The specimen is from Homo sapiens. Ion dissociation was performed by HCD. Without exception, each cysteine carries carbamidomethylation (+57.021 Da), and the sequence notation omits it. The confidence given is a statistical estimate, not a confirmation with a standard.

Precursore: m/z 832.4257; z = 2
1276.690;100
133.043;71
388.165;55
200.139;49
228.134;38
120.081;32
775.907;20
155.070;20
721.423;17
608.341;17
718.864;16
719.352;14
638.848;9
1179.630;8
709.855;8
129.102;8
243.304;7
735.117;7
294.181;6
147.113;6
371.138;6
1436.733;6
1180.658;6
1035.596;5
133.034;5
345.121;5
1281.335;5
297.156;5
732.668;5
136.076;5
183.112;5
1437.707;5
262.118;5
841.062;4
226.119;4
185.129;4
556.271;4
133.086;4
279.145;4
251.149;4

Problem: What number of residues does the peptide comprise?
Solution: Number of residues: 15.

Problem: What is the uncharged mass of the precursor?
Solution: M = (m/z − 1.00728) × 2 = 1662.837 Da.

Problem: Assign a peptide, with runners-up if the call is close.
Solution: NLCPSGSNIISNLFK [99%]

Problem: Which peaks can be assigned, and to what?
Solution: 147.113 is y1, 294.181 is y2, 608.341 is y5, 721.423 is y6, 1179.630 is y11, 1276.690 is y12, 638.848 is y12^2+, 1436.733 is y13, 718.864 is y13^2+, 228.134 is b2, 388.165 is b3, 129.102 is y1-H2O, 709.855 is y13-H2O^2+, 371.138 is b3-NH3, 200.139 is a2, 345.121 is internal CPS, 556.271 is internal PSGSNI, 120.081 is imm. F, 133.043 is imm. C(cam)

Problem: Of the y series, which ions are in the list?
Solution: y1, y2, y5, y6, y11, y12 and y13.